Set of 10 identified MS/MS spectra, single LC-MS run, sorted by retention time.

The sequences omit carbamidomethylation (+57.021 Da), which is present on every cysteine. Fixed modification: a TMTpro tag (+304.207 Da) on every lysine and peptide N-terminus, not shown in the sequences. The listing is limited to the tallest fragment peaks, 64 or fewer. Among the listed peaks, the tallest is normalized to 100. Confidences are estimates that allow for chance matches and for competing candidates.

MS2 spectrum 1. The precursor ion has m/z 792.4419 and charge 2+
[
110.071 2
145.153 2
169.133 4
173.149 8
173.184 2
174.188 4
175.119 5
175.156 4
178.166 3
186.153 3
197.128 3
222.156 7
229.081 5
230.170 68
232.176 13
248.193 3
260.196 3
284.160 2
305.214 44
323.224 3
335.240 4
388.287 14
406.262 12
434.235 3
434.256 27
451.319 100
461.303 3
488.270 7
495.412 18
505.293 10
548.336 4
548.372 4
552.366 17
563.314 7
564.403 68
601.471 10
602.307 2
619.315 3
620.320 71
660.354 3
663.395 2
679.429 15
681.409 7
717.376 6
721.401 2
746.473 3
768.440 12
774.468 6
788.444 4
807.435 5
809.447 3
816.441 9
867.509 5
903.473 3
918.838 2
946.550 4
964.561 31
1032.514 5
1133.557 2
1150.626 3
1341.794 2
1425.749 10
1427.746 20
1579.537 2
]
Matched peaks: 451.319 = y1; 620.320 = b3; 305.214 = whole tag; 964.561 = y6; 434.256 = b1; 552.366 = y2; 768.440 = y4; 406.262 = a1; 505.293 = b2; 816.441 = b5; 681.409 = y3; 717.376 = b4; 1032.514 = b7; 867.509 = y5; 788.444 = a5; 946.550 = y6-H2O; 169.133 = int(PV-CO); 197.128 = int(PV); 903.473 = b6; 1150.626 = y8; 602.307 = b3-H2O; 284.160 = int(PVS); 1133.557 = b8; 663.395 = y3-H2O
Hits:
  EADPVSETK - 0.99

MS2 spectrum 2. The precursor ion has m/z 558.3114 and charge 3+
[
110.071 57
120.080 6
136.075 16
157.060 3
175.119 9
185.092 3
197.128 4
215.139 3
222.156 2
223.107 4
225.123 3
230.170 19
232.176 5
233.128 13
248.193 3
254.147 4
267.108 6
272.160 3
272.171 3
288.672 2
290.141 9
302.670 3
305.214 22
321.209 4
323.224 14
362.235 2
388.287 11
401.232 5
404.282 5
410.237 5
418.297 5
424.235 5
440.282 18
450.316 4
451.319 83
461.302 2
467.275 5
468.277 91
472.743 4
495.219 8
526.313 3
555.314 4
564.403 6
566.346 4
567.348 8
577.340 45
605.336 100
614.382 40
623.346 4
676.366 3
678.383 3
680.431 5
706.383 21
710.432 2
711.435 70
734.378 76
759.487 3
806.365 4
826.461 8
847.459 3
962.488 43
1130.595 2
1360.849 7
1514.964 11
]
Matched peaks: 605.336 = b2; 468.277 = b1; 451.319 = y1; 734.378 = b3; 711.435 = y3; 110.071 = immonium H; 577.340 = a2; 962.488 = b5; 614.382 = y2; 305.214 = whole tag; 706.383 = a3; 440.282 = a1; 136.075 = immonium Y; 495.219 = int(HELD); 826.461 = y4; 267.108 = int(HE); 424.235 = b4++; 472.743 = b5-H2O++; 847.459 = b4
Hits:
  YHELDPYK - 0.99

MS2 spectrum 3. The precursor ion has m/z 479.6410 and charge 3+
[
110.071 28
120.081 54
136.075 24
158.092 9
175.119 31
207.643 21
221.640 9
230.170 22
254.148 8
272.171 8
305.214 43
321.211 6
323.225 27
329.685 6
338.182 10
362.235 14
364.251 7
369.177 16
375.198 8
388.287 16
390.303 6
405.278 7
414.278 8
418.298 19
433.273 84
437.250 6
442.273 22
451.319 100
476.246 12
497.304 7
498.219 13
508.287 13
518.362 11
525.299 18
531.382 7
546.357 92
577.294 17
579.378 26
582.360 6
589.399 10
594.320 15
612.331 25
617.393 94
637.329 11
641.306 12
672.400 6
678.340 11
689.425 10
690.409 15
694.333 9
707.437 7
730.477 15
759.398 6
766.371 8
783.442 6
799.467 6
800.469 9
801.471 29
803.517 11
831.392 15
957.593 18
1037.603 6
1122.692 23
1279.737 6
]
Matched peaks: 451.319 = y1; 617.393 = b3; 546.357 = b2; 433.273 = b1; 305.214 = whole tag; 579.378 = y2; 730.477 = b4; 690.409 = y3-NH3; 518.362 = a2; 589.399 = a3; 689.425 = y3-H2O; 405.278 = a1; 707.437 = y3
Hits:
  QLALQQK - 0.99

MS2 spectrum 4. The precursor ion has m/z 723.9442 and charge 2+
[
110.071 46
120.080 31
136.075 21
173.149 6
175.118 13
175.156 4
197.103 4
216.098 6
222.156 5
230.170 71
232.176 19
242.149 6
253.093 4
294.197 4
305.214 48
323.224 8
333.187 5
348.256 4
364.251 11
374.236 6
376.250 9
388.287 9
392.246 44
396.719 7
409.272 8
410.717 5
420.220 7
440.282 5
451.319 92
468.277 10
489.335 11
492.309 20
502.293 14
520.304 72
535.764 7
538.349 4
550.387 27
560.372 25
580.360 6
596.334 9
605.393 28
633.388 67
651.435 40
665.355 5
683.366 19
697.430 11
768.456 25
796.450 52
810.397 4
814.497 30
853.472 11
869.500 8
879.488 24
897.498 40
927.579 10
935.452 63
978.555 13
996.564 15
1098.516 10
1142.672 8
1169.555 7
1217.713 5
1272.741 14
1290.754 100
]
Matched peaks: 451.319 = y1; 520.304 = b2; 633.388 = b3; 796.450 = b4; 305.214 = whole tag; 392.246 = b1; 897.498 = b5; 651.435 = y3; 814.497 = y4; 605.393 = a3; 550.387 = y2; 768.456 = a4; 879.488 = b5-H2O; 136.075 = immonium Y; 492.309 = a2; 996.564 = b6; 502.293 = b2-H2O; 978.555 = b6-H2O; 364.251 = a1; 927.579 = y5; 869.500 = a5; 242.149 = int(QL)
Hits:
  SQLYTVK - 0.99
Likely also present: YQSHDYAFSSVEK [z=3] - 580.360 = y2; 596.334 = b2; 683.366 = b3; 935.452 = b5; 1098.516 = b6; 1169.555 = b7

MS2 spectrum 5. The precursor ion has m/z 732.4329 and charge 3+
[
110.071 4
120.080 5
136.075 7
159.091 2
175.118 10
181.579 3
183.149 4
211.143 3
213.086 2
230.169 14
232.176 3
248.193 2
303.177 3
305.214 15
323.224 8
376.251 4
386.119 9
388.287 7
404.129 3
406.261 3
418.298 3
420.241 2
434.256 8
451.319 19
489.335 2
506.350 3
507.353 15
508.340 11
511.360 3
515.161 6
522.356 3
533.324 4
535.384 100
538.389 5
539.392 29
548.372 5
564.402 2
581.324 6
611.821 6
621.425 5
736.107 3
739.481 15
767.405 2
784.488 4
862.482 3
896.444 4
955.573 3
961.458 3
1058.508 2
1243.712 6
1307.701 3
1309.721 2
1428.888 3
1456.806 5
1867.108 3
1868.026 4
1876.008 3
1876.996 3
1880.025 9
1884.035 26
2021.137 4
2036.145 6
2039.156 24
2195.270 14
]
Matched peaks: 305.214 = whole tag; 739.481 = y6; 2195.270 = precursor; 175.118 = y1; 434.256 = b1; 581.324 = b2; 120.080 = immonium F; 1456.806 = b6; 896.444 = b4; 1428.888 = y9; 406.261 = a1; 303.177 = y2; 159.091 = immonium W; 767.405 = b3
Hits:
  EFWEQKPLLIQR - 0.90

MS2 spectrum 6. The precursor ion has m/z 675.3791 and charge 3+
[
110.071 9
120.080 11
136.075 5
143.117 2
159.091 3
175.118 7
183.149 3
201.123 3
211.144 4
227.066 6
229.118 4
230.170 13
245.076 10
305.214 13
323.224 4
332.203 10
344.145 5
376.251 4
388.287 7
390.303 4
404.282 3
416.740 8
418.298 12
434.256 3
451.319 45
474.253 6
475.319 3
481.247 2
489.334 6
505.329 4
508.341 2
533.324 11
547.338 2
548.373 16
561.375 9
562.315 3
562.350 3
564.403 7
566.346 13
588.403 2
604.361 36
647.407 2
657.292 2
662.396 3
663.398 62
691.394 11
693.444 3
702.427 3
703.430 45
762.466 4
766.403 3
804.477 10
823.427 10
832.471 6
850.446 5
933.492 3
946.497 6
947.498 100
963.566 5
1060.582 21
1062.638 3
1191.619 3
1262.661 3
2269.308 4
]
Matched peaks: 947.498 = b6; 663.398 = y3; 703.430 = b4; 451.319 = y1; 604.361 = b3; 1060.582 = b7; 305.214 = whole tag; 566.346 = y2; 418.298 = b1; 533.324 = b2; 332.203 = y3++; 804.477 = a5; 245.076 = int(ED); 832.471 = b5; 227.066 = int(ED-H2O); 344.145 = int(VED); 505.329 = a2; 762.466 = y4; 390.303 = a1; 229.118 = int(VE); 201.123 = int(VE-CO); 1191.619 = b8; 1262.661 = b9
Hits:
  LDAVEDLMAVPDK - 0.99

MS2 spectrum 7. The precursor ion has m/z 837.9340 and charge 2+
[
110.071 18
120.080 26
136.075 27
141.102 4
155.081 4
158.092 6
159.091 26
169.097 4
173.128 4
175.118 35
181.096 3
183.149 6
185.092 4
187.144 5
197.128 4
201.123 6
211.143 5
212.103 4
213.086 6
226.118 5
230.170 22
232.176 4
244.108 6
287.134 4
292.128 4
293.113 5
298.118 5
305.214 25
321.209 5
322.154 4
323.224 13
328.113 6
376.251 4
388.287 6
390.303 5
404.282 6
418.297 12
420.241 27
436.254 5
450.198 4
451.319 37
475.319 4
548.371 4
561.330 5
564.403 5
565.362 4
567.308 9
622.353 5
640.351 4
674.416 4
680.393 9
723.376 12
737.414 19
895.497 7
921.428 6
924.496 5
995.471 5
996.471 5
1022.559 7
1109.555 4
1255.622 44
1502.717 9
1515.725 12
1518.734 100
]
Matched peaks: 1255.622 = y9; 175.118 = y1; 136.075 = immonium Y; 420.241 = b1; 120.080 = immonium F; 159.091 = immonium W; 305.214 = whole tag; 737.414 = b4; 567.308 = b2; 680.393 = b3; 1022.559 = b6; 158.092 = y1-NH3; 921.428 = y6-NH3; 996.471 = y7 isotope; 995.471 = y7; 450.198 = y3-NH3; 287.134 = y2-NH3
Hits:
  DFIGWVWYER - 0.99

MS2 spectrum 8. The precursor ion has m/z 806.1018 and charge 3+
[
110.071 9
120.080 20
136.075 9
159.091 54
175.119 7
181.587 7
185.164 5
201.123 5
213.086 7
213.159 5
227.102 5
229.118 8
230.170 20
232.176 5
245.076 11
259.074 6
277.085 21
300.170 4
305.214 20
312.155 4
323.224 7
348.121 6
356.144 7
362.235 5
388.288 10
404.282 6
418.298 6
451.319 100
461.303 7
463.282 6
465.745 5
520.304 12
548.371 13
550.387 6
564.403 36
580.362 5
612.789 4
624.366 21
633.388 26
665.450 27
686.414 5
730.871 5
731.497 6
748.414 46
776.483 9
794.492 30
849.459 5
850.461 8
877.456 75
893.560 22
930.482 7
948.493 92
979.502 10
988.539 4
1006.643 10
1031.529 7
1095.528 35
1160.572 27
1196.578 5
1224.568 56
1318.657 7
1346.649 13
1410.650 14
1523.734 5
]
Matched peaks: 451.319 = y1; 948.493 = b7; 877.456 = b6; 1224.568 = b9; 159.091 = immonium W; 748.414 = b5; 564.403 = y2; 1095.528 = b8; 794.492 = y4; 1160.572 = b9-CH4SO; 665.450 = y3; 633.388 = b4; 893.560 = y5; 277.085 = int(M(+15.99)E); 305.214 = whole tag; 1410.650 = b10; 1346.649 = b10-CH4SO; 520.304 = b3; 245.076 = int(DE); 1006.643 = y6; 776.483 = y4-H2O; 229.118 = int(LD); 930.482 = b7-H2O; 1031.529 = b8-CH4SO; 463.282 = b2; 259.074 = int(M(+15.99)E-H2O); 348.121 = int(EAM(+15.99)); 362.235 = b1; 201.123 = int(LD-CO); 1523.734 = b11; 849.459 = a6; 185.164 = int(LV-CO); 1196.578 = a9; 213.159 = int(LV); 300.170 = int(WL)
Hits:
  GTGLDEAM(+15.99)EWLVETLK - 0.99

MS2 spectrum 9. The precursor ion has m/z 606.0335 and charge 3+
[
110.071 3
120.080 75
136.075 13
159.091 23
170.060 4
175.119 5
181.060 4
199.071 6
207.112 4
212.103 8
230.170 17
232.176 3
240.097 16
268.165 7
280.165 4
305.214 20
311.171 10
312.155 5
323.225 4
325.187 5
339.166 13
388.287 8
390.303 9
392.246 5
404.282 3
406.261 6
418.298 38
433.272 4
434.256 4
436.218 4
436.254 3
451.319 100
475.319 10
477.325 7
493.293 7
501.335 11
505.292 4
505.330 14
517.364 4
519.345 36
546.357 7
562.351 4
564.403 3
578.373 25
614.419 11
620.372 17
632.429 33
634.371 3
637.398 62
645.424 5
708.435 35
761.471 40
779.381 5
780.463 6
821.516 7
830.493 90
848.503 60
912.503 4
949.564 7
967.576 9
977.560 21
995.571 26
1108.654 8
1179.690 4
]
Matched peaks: 451.319 = y1; 830.493 = b5-H2O; 120.080 = immonium F; 637.398 = y2; 848.503 = b5; 761.471 = b4; 418.298 = b1; 519.345 = b2; 708.435 = y3; 632.429 = b3; 995.571 = b6; 159.091 = immonium W; 977.560 = b6-H2O; 305.214 = whole tag; 620.372 = y2-NH3; 614.419 = b3-H2O; 501.335 = b2-H2O; 390.303 = a1; 967.576 = a6; 1108.654 = b7; 821.516 = y4; 1179.690 = b8
Hits:
  ITLESFLAWK - 0.99

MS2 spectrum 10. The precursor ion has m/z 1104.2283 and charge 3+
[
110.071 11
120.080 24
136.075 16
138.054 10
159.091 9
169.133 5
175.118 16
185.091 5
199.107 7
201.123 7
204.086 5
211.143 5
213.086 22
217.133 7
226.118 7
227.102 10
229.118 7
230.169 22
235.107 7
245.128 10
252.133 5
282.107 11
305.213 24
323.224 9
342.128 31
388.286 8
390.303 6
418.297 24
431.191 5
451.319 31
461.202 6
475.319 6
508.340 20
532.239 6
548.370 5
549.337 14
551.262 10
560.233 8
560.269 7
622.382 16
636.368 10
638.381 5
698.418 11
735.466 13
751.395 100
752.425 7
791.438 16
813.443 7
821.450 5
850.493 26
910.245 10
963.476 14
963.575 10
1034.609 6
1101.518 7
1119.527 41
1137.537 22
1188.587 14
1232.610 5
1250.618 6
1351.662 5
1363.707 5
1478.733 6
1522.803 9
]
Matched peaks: 751.395 = b4; 1119.527 = b8-H2O; 451.319 = y1; 342.128 = int(PED); 850.493 = y5; 418.297 = b1; 305.213 = whole tag; 120.080 = immonium F; 213.086 = int(DP); 1137.537 = b8; 508.340 = y2; 136.075 = immonium Y; 622.382 = y3; 963.476 = b6; 549.337 = b2; 735.466 = y4; 227.102 = int(PE); 636.368 = b3; 963.575 = y6; 1522.803 = y11; 560.233 = int(PEDFA); 201.123 = int(SI); 229.118 = int(ID); 199.107 = int(PE-CO); 1250.618 = b9; 390.303 = a1; 1478.733 = b11; 1034.609 = y7; 1232.610 = b9-H2O; 185.091 = int(DP-CO); 1363.707 = b10
Hits:
  LMSDPDSSIIDFYPEDFAIDLNGK - 0.99

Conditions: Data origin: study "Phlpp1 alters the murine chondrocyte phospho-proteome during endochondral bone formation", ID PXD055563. Species sampled: Mus musculus. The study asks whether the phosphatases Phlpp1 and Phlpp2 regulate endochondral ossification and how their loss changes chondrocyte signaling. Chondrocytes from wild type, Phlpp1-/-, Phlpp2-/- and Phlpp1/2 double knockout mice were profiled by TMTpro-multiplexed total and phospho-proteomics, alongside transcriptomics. Sample conditions: material: chondrocytes; extract: total protein (unenriched); fraction: 02. Enzyme: trypsin. The instrument used was Orbitrap Fusion Lumos.